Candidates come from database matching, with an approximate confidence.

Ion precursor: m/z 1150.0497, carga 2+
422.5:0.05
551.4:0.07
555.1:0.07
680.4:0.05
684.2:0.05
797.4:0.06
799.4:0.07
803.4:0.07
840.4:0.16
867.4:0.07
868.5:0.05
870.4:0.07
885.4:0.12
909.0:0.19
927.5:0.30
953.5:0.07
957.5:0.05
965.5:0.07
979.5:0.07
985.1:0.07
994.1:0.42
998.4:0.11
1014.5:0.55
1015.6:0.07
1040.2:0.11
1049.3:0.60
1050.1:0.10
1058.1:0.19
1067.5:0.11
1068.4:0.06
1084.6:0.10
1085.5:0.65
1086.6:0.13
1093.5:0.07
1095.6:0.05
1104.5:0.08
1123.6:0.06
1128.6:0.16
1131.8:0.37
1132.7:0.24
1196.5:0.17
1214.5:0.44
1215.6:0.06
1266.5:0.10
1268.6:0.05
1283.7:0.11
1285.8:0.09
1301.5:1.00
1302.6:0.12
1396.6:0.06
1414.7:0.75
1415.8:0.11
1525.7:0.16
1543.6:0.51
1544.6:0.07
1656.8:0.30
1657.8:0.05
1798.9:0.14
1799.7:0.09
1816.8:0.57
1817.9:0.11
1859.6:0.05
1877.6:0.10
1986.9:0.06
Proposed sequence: LAQGIC(cam)LELSEASSC(cam)EEFKK [firm, 99%]
Modifications: carbamidomethylation on C6 and carbamidomethylation on C15
Error: -1.0 ppm
Explained intensity: 73%
Bond coverage: 17 of 19
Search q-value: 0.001
Source protein: Hematopoietic progenitor cell antigen CD34 (Cd34, Q64314)
Location: 182-201
Taxon: Mus musculus
Stretches of unproven order: F18-K20
Assigned peaks:
1301.5 y11
1414.7 y12
1085.5 y9
1816.8 y15
1014.5 y8
1543.6 y13
1214.5 y10
994.1 y17^2
1656.8 y14
927.5 y7
909.0 y15^2
1058.1 y18^2
1196.5 y10-H2O or b11-H2O
840.4 y6
1525.7 y13-H2O
1798.9 y15-H2O
1086.6 y9 13C
885.4 b8
1302.6 y11 13C
998.4 b9
1415.8 y12 13C
1067.5 b10-H2O
1817.9 y15 13C
1084.6 y19-H2O^2
1093.5 y19^2
985.1 y17-H2O^2
1544.6 y13 13C
965.5 y16^2
551.4 y4
867.4 b8-H2O
1015.6 y8 13C
1986.9 y17
1396.6 y12-H2O
1215.6 y10 13C
680.4 y5
1657.8 y14 13C
422.5 y3
1268.6 b12-NH3

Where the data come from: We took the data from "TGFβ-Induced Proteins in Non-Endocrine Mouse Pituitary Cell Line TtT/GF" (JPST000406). The sample derives from Mus musculus. Recorded for this sample: strain: TtT/GF; material: cultured cells; silac mix: vehicle (light) and SB431542 TGFβ receptor I inhibitor (heavy); fraction: fraction 4. The digestion used trypsin. The spectra were recorded on LTQ Orbitrap. Fragment m/z values are accurate only to about 0.5.